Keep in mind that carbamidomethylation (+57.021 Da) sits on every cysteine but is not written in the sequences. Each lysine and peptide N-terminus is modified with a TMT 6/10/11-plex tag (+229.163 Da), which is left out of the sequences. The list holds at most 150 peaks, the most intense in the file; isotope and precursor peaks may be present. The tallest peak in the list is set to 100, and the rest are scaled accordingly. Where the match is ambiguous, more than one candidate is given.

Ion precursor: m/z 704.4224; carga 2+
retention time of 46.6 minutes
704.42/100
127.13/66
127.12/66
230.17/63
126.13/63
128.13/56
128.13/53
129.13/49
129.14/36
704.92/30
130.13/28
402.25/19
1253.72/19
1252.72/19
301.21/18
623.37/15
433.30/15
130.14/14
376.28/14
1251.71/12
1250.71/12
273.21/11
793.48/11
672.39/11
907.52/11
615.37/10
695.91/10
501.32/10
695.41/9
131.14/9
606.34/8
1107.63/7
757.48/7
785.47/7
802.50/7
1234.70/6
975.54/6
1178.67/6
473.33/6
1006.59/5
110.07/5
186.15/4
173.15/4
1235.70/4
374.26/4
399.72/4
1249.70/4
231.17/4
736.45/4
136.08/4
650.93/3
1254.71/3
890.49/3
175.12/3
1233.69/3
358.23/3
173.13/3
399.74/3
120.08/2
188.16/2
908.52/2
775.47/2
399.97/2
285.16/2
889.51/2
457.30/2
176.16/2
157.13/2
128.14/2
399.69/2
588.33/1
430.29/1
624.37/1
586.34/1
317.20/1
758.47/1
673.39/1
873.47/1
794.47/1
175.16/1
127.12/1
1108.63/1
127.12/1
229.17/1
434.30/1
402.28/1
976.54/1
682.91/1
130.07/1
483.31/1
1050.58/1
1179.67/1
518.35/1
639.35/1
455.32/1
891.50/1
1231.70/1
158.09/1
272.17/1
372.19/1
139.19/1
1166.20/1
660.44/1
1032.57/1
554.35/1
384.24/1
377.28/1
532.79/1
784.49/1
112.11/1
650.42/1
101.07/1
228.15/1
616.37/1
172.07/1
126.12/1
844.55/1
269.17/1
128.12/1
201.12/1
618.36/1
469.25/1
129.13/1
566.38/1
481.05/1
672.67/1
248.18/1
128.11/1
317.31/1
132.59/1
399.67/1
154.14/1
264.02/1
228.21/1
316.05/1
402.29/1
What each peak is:
parent^2	704.42
tag reporter	127.13
tag reporter	127.12
tag ion	230.17
tag reporter	126.13
tag reporter	128.13
tag reporter	128.13
tag reporter	129.13
tag reporter	129.14
parent^2+i	704.92
tag reporter	130.13
b_2	402.25
b_1	301.21
y_3	623.37
y_2	433.30
tag reporter	130.14
y_1	376.28
a_1	273.21
y_5	793.48
b_5	672.39
y_6	907.52
b_4	615.37
parent-NH3^2	695.91
b_3	501.32
parent-H2O^2	695.41
tag reporter	131.14
y_3-NH3	606.34
y_8	1107.63
a_6	757.48
b_6	785.47
b_7	975.54
a_3	473.33
y_7	1006.59
a_2	374.26
tag ion+i	231.17
y_4	736.45
y_6-NH3	890.49
internal TV-CO	173.13
y_6+i	908.52
internal NGL	285.16
tag reporter	128.14
y_3+i	624.37
a_6+i	758.47
b_5+i	673.39
y_5+i	794.47
tag reporter	127.12
y_8+i	1108.63
tag reporter	127.12
y_2+i	434.30
b_7+i	976.54
b_3-H2O	483.31
y_6-NH3+i	891.50
internal TVNG	372.19
b_8	1032.57
b_2-H2O	384.24
y_1+i	377.28
b_4+i	616.37
internal NG	172.07
tag reporter	126.12
tag reporter	128.12
internal TV	201.12
tag reporter	129.13
Proposed peptide: ATVNGLW[Trp->Kynurenin]GK (90%)
Mods: oxidation to kynurenine on W7; Chemical formula: C58[13C]8H108N14[15N]2O17; Monoisotopic mass: 1406.8287 Da; Backbone bonds with an ion: 8 of 8; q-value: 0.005; Precursor neutral mass: 1406.830 Da; Order not shown by the fragments: none

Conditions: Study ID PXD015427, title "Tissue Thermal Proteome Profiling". Material from Rattus norvegicus was analysed. Protein cleavage by trypsin. Mass spectrometer: Q Exactive. Fragmentation method: HCD.